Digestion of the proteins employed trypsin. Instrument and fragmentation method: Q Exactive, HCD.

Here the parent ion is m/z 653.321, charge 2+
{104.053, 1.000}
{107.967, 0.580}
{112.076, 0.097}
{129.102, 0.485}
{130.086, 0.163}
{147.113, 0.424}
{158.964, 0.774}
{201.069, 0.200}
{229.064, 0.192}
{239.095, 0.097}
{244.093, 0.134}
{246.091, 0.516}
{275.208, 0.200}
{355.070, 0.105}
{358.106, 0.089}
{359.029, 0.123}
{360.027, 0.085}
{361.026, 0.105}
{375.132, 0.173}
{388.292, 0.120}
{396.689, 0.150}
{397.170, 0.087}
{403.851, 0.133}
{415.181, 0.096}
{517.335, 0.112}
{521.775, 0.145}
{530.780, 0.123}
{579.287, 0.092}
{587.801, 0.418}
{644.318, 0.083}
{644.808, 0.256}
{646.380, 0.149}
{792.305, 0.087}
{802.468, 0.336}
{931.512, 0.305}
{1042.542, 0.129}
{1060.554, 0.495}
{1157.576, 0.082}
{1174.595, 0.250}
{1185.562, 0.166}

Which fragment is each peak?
{"y1": 147.113, "y2": 275.208, "y3": 388.292, "y4": 517.335, "y5": 646.380, "y6": 802.468, "y7": 931.512, "y8": 1060.554, "y8^2+": 530.780, "y9": 1174.595, "y9^2+": 587.801, "b2": 246.091, "b3": 375.132, "y1-H2O": 129.102, "y1-NH3": 130.086, "y8-H2O": 1042.542, "y8-H2O^2+": 521.775, "y9-NH3": 1157.576, "y9-NH3^2+": 579.287, "b2-NH3": 229.064, "b3-NH3": 358.106, "p-H2O^2+": 644.318, "p-NH3^2+": 644.808, "int(NE)": 244.093, "int(EEK[Formyl]-H2O)": 397.170, "int(EEK[Formyl])": 415.181, "imm M": 104.053}

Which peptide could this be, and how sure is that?
MNEEK[Formyl]EELKK, probability 90%